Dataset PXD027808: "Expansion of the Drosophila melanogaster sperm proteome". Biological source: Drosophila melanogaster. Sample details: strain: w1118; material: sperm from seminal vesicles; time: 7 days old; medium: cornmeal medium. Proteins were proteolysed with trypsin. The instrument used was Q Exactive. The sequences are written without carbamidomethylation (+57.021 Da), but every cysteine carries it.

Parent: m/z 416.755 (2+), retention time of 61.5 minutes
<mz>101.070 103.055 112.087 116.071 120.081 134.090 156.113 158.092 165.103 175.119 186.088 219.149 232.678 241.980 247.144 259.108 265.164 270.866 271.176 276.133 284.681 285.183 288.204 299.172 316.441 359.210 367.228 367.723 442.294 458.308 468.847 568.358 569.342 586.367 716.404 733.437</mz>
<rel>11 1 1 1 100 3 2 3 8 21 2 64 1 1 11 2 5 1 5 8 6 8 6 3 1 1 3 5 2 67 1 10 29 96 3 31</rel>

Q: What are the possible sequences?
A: VFQGLLR [almost certain, 98%]

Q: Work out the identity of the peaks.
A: {"imm Q": 101.070, "imm R-NH3": 112.087, "imm F": 120.081, "y1-NH3": 158.092, "y1": 175.119, "QG internal": 186.088, "a2": 219.149, "b2": 247.144, "y2-NH3": 271.176, "FQ internal": 276.133, "y2": 288.204, "QGL internal": 299.172, "y4": 458.308, "y5-NH3": 569.342, "y5": 586.367, "y6-NH3": 716.404, "y6": 733.437}

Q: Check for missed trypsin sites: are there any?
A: None present.